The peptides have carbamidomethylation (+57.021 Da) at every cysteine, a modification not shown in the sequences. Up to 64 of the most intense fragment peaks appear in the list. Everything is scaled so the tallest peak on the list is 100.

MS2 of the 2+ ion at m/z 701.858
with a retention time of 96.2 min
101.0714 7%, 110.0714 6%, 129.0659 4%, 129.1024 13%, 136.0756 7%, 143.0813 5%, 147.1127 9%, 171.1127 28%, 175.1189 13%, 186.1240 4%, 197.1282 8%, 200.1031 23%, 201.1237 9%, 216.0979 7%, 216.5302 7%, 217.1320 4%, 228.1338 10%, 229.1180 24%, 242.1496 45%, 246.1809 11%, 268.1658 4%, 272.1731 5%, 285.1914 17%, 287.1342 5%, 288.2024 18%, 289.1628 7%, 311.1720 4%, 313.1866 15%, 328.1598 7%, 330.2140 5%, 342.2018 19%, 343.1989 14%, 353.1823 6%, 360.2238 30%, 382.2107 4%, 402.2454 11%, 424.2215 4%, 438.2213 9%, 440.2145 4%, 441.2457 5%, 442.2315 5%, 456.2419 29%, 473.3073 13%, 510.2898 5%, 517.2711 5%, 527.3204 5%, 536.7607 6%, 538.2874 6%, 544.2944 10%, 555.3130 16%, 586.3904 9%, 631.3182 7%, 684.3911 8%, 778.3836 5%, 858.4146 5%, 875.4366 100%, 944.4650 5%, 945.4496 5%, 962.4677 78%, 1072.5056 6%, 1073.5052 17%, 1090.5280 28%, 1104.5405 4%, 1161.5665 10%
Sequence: LGAAQSPFNDLNR
Match probability: 99%
Modified residues: none
Matched intensity: 64%
Protein: Protein FAM241B (FAM241B, Q96D05)
Position in protein: 57-69
Taxon: Homo sapiens
Assigned peaks: 101.07 imm. Q; 129.07 internal GA; 143.08 internal AA; 171.11 b2; 175.12 y1; 200.10 internal AQ; 201.12 internal DL-CO; 216.10 internal QS; 228.13 internal LN; 229.12 internal DL; 242.15 b3; 285.19 a4; 287.13 internal AQS; 289.16 y2; 313.19 b4; 328.16 internal GAAQ; 402.25 y3; 424.22 b5-NH3; 438.22 y7++; 441.25 b5; 517.27 y4; 536.76 y9-H2O++; 631.32 y5; 778.38 y6; 858.41 y7-NH3; 875.44 y7; 944.47 y8-H2O; 945.45 y8-NH3; 962.47 y8; 1073.51 y9-NH3; 1090.53 y9; 1161.57 y10

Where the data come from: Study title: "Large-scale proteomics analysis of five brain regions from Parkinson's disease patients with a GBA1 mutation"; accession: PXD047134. Source species: Homo sapiens. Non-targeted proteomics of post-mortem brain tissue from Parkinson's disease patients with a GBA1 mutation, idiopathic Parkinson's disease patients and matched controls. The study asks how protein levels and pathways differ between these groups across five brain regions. Recorded for this sample: material: brain tissue; clinical group: idiopathic Parkinson's disease. The peptides come from proteins digested with trypsin. Note that the data were acquired on Q Exactive HF with HCD fragmentation.